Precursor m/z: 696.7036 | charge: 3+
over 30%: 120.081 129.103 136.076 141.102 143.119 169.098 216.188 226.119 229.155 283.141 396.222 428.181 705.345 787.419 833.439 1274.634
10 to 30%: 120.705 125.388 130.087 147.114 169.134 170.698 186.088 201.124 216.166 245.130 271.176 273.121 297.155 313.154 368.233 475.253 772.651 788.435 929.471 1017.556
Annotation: y1+ +K at 147.114; y4+ +EQA at 475.253; y6+ +TE at 705.345; y7+ +K at 833.439; y9+ +AI at 1017.556; b5+ at 396.222; y1-H2O+ at 129.103; y1-NH3+ at 130.087; y2-NH3+ at 201.124; a2+ at 143.119; a5+ at 368.233; int. AGG at 186.088; int. PAG at 226.119; int. PAGG at 283.141; imm(F) at 120.081
Match: GIPAGGIFTGAEAIKTEEQAK
Probability: 0.90
Mods: none; Chemical formula: C92H150N24O31; Precursor mass error: -0.4 ppm; Intensity explained: 47%; Bond coverage: 6 of 20; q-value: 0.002; Observed mass: 2087.089 Da; Peptide ends: one end was not made by the enzyme

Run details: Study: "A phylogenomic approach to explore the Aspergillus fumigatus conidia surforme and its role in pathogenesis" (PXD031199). Proteolysis: trypsin. Acquisition instrument: Q Exactive HF.